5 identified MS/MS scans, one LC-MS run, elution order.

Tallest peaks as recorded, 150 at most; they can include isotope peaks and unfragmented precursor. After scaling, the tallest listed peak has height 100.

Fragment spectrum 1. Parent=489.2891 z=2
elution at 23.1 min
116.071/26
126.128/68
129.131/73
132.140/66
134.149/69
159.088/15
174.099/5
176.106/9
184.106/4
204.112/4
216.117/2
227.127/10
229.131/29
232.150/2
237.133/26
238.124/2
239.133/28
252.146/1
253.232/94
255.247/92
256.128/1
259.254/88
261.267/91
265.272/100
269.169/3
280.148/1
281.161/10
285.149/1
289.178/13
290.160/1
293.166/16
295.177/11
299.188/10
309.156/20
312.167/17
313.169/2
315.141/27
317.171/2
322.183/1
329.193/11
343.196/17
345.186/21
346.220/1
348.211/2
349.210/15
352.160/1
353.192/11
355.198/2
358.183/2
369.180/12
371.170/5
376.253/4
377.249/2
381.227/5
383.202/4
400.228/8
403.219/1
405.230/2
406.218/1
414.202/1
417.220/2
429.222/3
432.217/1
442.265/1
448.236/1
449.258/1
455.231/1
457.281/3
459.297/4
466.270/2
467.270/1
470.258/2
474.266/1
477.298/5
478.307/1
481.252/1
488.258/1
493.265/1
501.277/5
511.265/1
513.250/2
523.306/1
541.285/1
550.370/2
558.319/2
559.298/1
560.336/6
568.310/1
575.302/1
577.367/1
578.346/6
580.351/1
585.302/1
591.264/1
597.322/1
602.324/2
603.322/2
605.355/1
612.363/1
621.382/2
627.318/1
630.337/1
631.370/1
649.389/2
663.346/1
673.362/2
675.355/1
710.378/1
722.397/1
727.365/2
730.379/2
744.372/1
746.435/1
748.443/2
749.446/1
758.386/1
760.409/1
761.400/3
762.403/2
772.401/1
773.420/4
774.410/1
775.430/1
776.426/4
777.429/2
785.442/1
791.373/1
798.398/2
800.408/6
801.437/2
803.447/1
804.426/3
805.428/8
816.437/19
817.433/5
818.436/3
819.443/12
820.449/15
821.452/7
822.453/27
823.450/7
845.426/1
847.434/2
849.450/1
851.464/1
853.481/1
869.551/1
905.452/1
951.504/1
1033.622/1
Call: [+304.2071]-ATTAPGR
Certainty: very likely
Molecular formula: C35[13C]7H73N11[15N]2O13 | Cleavages seen: 5 of 6 | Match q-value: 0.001
Identified fragments: 329.193 (y3), 400.228 (y4), 501.277 (y5), 602.324 (y6), 376.253 (b1), 477.298 (b2), 578.346 (b3), 649.389 (b4), 746.435 (b5), 312.167 (y3-NH3), 383.202 (y4-NH3), 585.302 (y6-NH3), 560.336 (b3-H2O), 631.370 (b4-H2O), 785.442 (b6-H2O), 126.128 (reporter ion), 129.131 (reporter ion), 132.140 (reporter ion), 134.149 (reporter ion), 313.169 (y3-NH3 13C), 603.322 (y6 13C)

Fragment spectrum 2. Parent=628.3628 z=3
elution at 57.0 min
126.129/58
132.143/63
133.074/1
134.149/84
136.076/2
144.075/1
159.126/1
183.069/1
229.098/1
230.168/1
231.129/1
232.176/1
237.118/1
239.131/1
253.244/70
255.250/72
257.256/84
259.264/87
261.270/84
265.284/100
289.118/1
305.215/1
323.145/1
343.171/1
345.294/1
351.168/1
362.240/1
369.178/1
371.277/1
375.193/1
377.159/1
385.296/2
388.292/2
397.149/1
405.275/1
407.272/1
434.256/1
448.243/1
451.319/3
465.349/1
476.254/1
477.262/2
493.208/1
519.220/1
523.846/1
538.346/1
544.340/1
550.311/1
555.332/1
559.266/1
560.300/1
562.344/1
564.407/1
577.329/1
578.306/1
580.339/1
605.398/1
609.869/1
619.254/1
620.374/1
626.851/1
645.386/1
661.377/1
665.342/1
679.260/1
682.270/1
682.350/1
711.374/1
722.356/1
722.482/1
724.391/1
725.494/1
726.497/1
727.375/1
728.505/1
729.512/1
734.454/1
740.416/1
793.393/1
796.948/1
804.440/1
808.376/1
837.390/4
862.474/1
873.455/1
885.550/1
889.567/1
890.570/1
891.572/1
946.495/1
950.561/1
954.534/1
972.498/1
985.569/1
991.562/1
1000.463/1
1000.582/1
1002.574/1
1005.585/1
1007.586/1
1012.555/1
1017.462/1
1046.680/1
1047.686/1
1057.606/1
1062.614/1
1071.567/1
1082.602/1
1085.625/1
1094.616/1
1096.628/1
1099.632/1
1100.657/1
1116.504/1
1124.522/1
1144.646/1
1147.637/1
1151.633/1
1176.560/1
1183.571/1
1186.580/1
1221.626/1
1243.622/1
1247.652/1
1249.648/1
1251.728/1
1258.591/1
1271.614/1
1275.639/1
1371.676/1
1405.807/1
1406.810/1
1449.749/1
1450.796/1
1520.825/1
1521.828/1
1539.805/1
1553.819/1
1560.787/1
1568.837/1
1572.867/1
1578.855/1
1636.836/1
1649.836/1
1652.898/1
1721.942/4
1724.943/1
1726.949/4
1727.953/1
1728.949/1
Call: [+304.2071]-GDTSGDYK[+304.2071]K[+304.2071]
Certainty: very likely
Molecular formula: C64[13C]21H138N14[15N]6O26 | Cleavages seen: 7 of 8 | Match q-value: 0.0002
Identified fragments: 451.319 (y1), 1046.680 (y3), 523.846 (y3++), 609.869 (y5++), 1521.828 (y8), 477.262 (b2), 578.306 (b3), 665.342 (b4), 722.356 (b5), 837.390 (b6), 560.300 (b3-H2O), 550.311 (a3), 136.076 (immonium Y), 305.215 (tag ion), 126.129 (reporter ion), 132.143 (reporter ion), 134.149 (reporter ion), 1047.686 (y3 13C)

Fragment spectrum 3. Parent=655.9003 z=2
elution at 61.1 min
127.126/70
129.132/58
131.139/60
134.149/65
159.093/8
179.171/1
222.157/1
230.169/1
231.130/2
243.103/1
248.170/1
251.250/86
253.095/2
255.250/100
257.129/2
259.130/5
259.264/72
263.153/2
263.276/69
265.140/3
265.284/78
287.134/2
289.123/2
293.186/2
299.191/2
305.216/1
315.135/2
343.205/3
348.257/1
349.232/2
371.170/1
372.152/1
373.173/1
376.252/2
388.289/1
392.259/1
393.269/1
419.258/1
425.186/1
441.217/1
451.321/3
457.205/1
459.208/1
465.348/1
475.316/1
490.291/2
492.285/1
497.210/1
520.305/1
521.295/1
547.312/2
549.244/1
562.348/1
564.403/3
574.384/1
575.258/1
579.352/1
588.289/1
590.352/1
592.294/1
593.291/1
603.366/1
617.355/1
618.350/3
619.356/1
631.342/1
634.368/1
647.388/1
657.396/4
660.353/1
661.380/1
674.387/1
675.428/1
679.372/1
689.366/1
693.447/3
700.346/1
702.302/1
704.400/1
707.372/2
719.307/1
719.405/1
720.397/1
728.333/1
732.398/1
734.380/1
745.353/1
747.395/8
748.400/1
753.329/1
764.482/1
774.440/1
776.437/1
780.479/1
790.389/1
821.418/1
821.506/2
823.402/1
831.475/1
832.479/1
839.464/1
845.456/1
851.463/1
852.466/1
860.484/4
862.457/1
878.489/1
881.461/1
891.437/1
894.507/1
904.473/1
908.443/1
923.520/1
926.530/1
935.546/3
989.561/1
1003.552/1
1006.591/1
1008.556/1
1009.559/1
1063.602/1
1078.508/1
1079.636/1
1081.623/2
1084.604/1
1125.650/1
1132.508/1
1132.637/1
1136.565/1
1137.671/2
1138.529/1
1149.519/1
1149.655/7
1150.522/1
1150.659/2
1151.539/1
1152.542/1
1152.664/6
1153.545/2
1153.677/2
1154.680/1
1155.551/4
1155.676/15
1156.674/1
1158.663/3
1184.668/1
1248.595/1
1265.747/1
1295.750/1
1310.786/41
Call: [+304.2071]-ANGAEIK[+304.2071]
Certainty: very likely
Molecular formula: C45[13C]14H101N11[15N]4O17 | Cleavages seen: 6 of 6 | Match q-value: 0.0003 | From protein: LIM domain and actin binding 1 (Lima1, G3HX69) | Residues: 293-299
Identified fragments: 451.321 (y1), 564.403 (y2), 693.447 (y3), 764.482 (y4), 821.506 (y5), 935.546 (y6), 376.252 (b1), 490.291 (b2), 547.312 (b3), 618.350 (b4), 747.395 (b5), 860.484 (b6), 675.428 (y3-H2O), 348.257 (a1), 719.405 (a5), 832.479 (a6), 647.388 (precursor-NH3++), 1310.786 (precursor), 305.216 (tag ion), 127.126 (reporter ion), 129.132 (reporter ion), 131.139 (reporter ion), 134.149 (reporter ion), 619.356 (b4 13C), 748.400 (b5 13C)

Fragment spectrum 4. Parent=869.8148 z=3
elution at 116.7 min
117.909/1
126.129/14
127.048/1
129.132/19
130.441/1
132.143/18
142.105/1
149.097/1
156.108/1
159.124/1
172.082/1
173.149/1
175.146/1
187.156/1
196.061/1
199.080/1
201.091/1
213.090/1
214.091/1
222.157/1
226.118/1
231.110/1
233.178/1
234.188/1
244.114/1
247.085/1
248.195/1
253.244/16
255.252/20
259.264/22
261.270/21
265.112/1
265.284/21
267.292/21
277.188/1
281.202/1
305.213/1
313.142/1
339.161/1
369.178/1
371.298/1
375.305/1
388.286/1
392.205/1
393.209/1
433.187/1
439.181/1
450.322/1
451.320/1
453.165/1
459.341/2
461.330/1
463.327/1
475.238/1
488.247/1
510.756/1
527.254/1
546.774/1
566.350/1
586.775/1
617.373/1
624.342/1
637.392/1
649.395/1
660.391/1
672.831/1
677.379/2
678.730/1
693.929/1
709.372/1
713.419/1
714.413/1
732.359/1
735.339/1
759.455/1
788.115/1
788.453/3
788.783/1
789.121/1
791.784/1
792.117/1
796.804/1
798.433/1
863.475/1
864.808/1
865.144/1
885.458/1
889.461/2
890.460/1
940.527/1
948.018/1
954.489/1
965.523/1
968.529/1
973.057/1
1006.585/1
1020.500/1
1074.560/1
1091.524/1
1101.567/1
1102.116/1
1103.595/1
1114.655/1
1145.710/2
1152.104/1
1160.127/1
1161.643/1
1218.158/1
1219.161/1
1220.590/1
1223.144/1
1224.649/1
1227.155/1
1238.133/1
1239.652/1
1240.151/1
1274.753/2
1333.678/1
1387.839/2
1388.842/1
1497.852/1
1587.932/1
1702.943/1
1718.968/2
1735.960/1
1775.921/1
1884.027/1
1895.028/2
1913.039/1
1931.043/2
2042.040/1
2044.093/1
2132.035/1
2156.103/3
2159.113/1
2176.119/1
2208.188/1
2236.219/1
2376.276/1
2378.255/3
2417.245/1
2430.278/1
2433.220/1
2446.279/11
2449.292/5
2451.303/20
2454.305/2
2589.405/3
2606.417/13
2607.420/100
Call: [+42.0106]-SDK[+304.2071]PDMAEIEK[+304.2071]FDK[+304.2071]
Certainty: very likely
Molecular formula: C97[13C]21H190N20[15N]6O36S | Cleavages seen: 11 of 13 | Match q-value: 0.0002
Identified fragments: 451.320 (y1), 566.350 (y2), 713.419 (y3), 1145.710 (y4), 1274.753 (y5), 1387.839 (y6), 1587.932 (y8), 1718.968 (y9), 1931.043 (y11), 788.453 (y12+++), 677.379 (b3), 889.461 (b5), 1020.500 (b6), 510.756 (b6++), 1091.524 (b7), 1220.590 (b8), 1333.678 (b9), 1895.028 (b11), 948.018 (b11++), 2042.040 (b12), 1913.039 (y11-H2O), 649.395 (a3), 2607.420 (precursor), 305.213 (tag ion), 126.129 (reporter ion), 129.132 (reporter ion), 132.143 (reporter ion), 788.783 (y12+++ 13C), 789.121 (y12+++ 13C2), 890.460 (b5 13C), 1388.842 (y6 13C)

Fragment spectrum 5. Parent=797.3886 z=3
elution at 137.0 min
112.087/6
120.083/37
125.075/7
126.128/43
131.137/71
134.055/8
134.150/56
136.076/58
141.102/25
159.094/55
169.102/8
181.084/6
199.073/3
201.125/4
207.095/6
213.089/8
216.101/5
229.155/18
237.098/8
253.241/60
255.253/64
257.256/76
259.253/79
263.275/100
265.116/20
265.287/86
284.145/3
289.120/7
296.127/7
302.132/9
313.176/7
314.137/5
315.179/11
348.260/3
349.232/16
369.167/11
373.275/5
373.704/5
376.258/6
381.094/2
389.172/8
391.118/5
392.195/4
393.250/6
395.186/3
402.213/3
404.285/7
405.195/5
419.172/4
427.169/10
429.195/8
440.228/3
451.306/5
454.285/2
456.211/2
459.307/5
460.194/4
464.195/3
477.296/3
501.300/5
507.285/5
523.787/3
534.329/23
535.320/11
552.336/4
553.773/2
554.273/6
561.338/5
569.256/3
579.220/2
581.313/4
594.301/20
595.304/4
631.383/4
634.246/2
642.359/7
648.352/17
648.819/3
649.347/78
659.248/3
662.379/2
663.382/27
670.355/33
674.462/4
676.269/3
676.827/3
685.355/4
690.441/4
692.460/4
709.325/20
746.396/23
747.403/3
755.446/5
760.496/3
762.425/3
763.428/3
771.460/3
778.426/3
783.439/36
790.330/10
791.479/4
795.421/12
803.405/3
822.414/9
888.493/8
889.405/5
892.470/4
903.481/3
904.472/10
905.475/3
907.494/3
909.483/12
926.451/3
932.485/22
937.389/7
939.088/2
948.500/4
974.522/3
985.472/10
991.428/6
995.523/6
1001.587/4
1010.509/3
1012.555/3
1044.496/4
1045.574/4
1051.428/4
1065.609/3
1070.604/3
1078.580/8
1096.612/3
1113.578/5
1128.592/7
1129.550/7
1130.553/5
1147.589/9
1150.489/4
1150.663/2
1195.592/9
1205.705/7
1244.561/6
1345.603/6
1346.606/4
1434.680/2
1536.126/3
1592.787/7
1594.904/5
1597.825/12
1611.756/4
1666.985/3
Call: [+304.2071]-ATGDPWLTDGSYLDGSGFAR
Certainty: near certain
Molecular formula: C100[13C]7H157N25[15N]2O35 | Cleavages seen: 13 of 19 | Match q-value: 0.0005
Identified fragments: 594.301 (y6), 709.325 (y7), 822.414 (y8), 985.472 (y9), 1129.550 (y11), 1244.561 (y12), 1345.603 (y13), 376.258 (b1), 477.296 (b2), 534.329 (b3), 649.347 (b4), 746.396 (b5), 932.485 (b6), 1045.574 (b7), 1128.592 (b8-H2O), 348.260 (a1), 1195.592 (precursor++), 112.087 (immonium R-NH3), 120.083 (immonium F), 136.076 (immonium Y), 159.094 (immonium W), 126.128 (reporter ion), 131.137 (reporter ion), 134.150 (reporter ion), 595.304 (y6 13C), 747.403 (b5 13C), 1130.553 (y11 13C), 1346.606 (y13 13C)

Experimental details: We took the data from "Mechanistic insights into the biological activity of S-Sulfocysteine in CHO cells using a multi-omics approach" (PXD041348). The sample analysed here came from Cricetulus griseus. Sample details: run type: fraction series; strain: CHO-K1 GS; material: cells; extract: tryptic peptides, high pH reversed-phase fraction; fraction: fraction 2. Protease used: trypsin. The instrument used was timsTOF Pro.